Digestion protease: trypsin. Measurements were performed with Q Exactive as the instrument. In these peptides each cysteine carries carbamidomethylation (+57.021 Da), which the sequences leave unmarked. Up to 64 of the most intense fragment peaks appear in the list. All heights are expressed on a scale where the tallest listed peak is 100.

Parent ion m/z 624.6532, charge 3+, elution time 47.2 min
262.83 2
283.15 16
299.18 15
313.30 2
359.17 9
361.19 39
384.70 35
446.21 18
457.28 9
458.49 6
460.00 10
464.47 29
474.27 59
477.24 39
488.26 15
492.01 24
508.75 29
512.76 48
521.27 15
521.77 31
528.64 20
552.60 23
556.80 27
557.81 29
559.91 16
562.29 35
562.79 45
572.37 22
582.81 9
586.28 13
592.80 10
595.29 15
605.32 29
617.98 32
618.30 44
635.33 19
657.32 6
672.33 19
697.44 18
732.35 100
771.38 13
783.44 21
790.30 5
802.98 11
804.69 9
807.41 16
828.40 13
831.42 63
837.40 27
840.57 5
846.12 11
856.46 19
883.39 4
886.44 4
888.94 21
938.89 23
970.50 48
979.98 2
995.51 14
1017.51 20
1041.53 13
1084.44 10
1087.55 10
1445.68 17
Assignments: 361.19 (y3) | 474.27 (y4) | 732.35 (y6) | 831.42 (y7) | 508.75 (y9(2+)) | 1087.55 (y10) | 672.33 (b7) | 856.46 (b9) | 970.50 (b10) | 1041.53 (b11) | 521.27 (b11(2+)) | 635.33 (b13(2+)) | 586.28 (y5-NH3) | 828.40 (y16-NH3(2+)) | 384.70 (b8-NH3(2+)) | 477.24 (b10-NH3(2+)) | 512.76 (b11-NH3(2+)) | 562.29 (b12-NH3(2+)) | 562.79 (b12-NH3(2+) iso1)
Candidates: {"AKTGEANLANAVEELGER": 0.99}
Molecular formula: C77H130N24O30 | Share of listed intensity explained: 48% | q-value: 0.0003 | From protein: Uncharacterized protein (CHLRE_18g749797v5, A0A2K3CNK3) | Protein positions: 862-879 | Protein's organism: Chlamydomonas reinhardtii | Precursor neutral mass: 1870.938 Da | Order not fixed by the main ion series: A1-N7, G16-R18